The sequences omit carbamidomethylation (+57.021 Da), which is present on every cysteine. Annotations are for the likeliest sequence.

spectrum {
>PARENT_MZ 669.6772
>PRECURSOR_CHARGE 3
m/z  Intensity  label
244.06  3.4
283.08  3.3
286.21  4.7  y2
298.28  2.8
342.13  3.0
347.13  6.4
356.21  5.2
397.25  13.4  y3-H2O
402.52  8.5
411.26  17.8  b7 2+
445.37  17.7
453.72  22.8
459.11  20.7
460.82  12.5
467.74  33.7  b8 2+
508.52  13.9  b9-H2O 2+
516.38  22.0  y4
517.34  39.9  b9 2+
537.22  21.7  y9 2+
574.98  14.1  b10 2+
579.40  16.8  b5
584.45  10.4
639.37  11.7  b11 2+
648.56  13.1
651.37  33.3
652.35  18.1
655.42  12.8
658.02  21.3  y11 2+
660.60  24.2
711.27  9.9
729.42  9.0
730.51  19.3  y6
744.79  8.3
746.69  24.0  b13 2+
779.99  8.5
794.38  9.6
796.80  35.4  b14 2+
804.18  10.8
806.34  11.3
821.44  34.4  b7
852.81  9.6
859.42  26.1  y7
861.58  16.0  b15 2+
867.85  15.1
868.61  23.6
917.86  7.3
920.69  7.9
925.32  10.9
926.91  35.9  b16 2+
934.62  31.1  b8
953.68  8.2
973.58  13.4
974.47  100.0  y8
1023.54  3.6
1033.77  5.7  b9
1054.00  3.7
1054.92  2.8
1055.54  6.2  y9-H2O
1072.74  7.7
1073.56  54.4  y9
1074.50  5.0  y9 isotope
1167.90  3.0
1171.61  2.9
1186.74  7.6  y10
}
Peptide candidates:
1. AR(+10)DLINQLVDEDVTEMK(+8) | 0.99
Modified residues: a heavy SILAC label on R2 and a heavy SILAC label on K17; Molecular formula: C71[13C]12H141N17[15N]6O31S; Monoisotopic mass: 2006.0109 Da; Bonds covered: 11 of 16; Measured neutral mass: 2006.010 Da; Order not shown by the fragments: A1-I5, D12-V13

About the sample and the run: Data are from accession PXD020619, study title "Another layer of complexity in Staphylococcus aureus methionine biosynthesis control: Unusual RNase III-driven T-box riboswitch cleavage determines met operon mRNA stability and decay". Species of origin: Staphylococcus aureus subsp. aureus str. Newman. Enzyme: trypsin. The fragment scans are low resolution (about ±0.5 m/z).